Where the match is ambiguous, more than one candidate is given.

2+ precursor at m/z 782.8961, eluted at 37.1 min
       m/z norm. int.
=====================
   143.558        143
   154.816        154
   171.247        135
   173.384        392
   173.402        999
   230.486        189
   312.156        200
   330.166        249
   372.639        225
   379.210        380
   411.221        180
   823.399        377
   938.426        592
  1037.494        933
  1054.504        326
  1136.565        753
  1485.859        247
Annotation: 379.210 is y3 | 823.399 is y7 | 938.426 is y8 | 1037.494 is y9 | 1136.565 is y10 | 330.166 is b3 | 312.156 is b3-18 | 411.221 is b4-18
Potential peptides: {"LDTVVVDIESN(deam)GFR": "90%"}
Modified residues: deamidation on N11
Molecular formula: C68H109N17O25
Calculated mass: 1563.7781 Da
Error: -0.3 ppm
From protein: Magnesium-chelatase 38 kDa subunit (bchI2, A0A0D8FRT8)
Protein positions: 539-552
Protein's organism: Ferrimicrobium acidiphilum

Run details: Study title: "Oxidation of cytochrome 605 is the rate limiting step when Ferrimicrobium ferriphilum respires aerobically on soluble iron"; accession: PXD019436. The sample was sourced from Ferrimicrobium acidiphilum DSM 19497. Sample details: run type: fraction series; strain: DSM 19497; material: cells; fraction: basic reverse phase fraction 07. Proteins were proteolysed with trypsin. The mass spectrometer used was Orbitrap Fusion, with HCD as the fragmentation method.